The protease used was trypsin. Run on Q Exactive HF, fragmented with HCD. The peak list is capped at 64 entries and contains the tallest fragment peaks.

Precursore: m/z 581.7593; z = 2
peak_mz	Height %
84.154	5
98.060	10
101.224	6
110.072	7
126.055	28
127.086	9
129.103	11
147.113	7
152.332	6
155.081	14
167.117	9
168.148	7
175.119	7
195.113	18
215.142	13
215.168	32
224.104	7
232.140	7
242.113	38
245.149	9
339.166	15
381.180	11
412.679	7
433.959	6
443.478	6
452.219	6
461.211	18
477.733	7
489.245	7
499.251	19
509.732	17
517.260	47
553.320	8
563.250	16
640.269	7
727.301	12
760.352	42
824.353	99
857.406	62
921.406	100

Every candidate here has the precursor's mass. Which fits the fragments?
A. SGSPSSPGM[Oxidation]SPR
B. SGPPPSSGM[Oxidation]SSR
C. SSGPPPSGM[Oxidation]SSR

SGPPPSSGM[Oxidation]SSR (B). A count of matched b and y ions gives 3 for A, 10 for B and 2 for C.

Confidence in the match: almost certain
Fragment ions:
- 921.406: y9
- 824.353: y8
- 857.406: y9-64
- 760.352: y8-64
- 242.113: b3
- 195.113: int PP
- 461.211: y9^2
- 509.732: y10^2
- 339.166: b4
- 155.081: int GP
- 727.301: y7
- 167.117: int PP-28
- 127.086: int GP-28
- 412.679: y8^2
- 175.119: y1
- 224.104: b3-18
- 477.733: y10-64^2
- 640.269: y6